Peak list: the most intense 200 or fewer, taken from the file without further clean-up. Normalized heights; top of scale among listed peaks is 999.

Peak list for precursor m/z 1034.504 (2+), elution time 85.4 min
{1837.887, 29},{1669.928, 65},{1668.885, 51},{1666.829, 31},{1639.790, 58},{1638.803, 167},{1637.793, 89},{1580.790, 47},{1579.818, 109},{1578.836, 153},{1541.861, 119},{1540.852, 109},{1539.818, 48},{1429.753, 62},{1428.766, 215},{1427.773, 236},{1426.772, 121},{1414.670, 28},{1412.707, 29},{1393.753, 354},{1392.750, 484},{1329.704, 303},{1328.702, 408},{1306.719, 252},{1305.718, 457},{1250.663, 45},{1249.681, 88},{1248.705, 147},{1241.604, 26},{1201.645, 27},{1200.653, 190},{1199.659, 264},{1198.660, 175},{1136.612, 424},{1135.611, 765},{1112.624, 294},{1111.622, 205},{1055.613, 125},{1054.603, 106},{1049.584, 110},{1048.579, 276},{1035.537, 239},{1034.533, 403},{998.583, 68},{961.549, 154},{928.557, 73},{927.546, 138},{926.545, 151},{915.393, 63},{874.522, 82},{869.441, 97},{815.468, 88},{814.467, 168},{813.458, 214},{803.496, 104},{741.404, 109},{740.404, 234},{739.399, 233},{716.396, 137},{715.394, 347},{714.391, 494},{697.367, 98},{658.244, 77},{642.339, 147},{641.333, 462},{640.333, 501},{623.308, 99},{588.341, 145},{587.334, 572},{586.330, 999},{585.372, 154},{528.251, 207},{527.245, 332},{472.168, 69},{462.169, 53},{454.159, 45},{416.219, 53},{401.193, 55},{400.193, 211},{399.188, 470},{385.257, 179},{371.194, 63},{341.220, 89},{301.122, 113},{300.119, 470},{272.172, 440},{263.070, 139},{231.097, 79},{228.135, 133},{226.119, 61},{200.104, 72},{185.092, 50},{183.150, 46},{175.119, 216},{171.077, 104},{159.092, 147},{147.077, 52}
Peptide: TEDGSWSGISSSAAFSIIPR - 99%
Chemical formula: C90H138N24O32
Calculated mass: 2066.9909 Da
Bonds covered: 13 of 19
Taxon: Mus musculus
Peak annotations: 159.092 immonium W; 175.119 y1; 231.097 b2; 272.172 y2; 385.257 y3; 472.168 b5-H2O; 585.372 y5; 658.244 b6-H2O; 874.522 y8; 915.393 b9-H2O; 961.549 y9; 1048.579 y10; 1049.584 y10 13C; 1135.611 y11; 1136.612 y11 13C; 1248.705 y12; 1305.718 y13; 1306.719 y13 13C; 1392.750 y14; 1393.753 y14 13C; 1578.836 y15

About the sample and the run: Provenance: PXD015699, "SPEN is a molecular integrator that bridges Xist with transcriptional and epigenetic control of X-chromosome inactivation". Species of origin: Mus musculus. Experimental condition: material: nuclear extract; extract: GFP-trap immunoprecipitate. The digesting enzyme was trypsin. Instrument: Q Exactive HF-X (fragmentation by HCD).